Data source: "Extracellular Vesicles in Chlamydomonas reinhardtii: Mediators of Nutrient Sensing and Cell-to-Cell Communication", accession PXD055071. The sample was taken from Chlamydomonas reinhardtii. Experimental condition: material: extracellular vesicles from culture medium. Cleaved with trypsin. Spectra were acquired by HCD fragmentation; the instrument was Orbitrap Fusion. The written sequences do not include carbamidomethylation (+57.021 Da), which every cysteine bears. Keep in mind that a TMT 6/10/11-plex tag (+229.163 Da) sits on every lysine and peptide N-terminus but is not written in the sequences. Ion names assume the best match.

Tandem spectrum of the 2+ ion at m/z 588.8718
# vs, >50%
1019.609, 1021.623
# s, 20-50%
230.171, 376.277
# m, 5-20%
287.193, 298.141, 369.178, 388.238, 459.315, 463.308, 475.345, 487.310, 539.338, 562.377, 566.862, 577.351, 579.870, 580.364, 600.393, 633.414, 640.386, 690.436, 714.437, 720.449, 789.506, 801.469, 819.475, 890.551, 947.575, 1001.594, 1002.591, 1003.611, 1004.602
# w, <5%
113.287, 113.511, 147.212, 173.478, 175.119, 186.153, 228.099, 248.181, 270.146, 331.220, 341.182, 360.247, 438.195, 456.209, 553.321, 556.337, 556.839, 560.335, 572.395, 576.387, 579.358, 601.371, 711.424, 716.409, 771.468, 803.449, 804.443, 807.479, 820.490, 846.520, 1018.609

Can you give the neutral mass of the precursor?
1175.729 Da. Working: subtract the proton mass 1.00728 from the m/z, then multiply by 2.

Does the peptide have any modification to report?
None.

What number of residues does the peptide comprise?
Length: 7 residues.

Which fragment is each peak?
{"intact tag": 230.171, "b1": 287.193, "a2": 360.247, "y1": 376.277, "b2": 388.238, "a3": 459.315, "y2": 463.308, "b3": 487.310, "a4": 572.395, "y3": 577.351, "parent-H2O++": 579.870, "parent-NH3++": 580.364, "b4": 600.393, "y4": 690.436, "b5": 714.437, "y5": 789.506, "b6": 801.469, "y6": 890.551}

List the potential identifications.
GTVLNSK - 99%

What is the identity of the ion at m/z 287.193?
m/z 287.193 is assigned as b1, that is, the first residue (G), charge 1+.

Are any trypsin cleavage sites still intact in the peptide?
None.

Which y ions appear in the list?
y1, y2, y3, y4, y5 and y6.

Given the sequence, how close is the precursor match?
The theoretical value, m/z 588.8713, yields a relative error of +0.9 ppm.